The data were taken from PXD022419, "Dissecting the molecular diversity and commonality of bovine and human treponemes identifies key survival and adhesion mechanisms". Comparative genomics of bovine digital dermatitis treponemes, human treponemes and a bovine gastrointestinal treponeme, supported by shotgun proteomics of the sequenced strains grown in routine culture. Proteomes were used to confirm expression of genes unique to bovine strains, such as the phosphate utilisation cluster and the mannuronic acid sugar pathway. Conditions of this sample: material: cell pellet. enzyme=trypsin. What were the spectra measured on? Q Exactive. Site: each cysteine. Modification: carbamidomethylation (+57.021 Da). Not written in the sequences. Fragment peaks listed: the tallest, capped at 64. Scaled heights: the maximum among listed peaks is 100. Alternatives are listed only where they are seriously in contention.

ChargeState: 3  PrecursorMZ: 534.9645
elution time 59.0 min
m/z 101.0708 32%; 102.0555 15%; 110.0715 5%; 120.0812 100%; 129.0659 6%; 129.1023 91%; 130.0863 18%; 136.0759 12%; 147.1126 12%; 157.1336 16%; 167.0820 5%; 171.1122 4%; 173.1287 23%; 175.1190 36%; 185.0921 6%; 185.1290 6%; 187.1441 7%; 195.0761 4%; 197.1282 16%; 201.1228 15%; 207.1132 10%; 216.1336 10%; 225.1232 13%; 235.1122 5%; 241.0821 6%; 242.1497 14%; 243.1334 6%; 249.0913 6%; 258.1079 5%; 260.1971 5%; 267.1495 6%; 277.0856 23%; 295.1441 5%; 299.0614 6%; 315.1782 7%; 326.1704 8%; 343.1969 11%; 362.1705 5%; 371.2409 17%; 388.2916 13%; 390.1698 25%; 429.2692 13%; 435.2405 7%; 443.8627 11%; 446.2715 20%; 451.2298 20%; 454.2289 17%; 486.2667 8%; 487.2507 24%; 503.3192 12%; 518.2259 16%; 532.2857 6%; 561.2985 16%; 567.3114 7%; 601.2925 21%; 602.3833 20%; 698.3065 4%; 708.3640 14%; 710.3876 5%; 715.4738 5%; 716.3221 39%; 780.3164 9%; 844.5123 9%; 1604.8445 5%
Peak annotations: 147.1126 is y1 +K, 260.1971 is y2 +I, 388.2916 is y3 +K, 503.3192 is y4 +D, 602.3833 is y5 +V, 715.4738 is y6 +L, 844.5123 is y7 +E, 277.0856 is b2 +M(ox)E, 390.1698 is b3 +I, 518.2259 is b4 +Q, 129.1023 is y1-H2O, 130.0863 is y1-NH3, 326.1704 is b3-CH4SO, 454.2289 is b4-CH4SO, 567.3114 is b5-CH4SO, 249.0913 is a2, 362.1705 is a3, 101.0708 is Q immonium, 102.0555 is E immonium
Call: M(ox)EIQLQELVDKIK
Estimated probability: 99%
Runners-up: none
Modified residues: oxidation on M1
Matched intensity: 36%
From protein: V-type ATP synthase subunit E (atpE, A0A0B7GQ60)
Observed mass: 1601.872 Da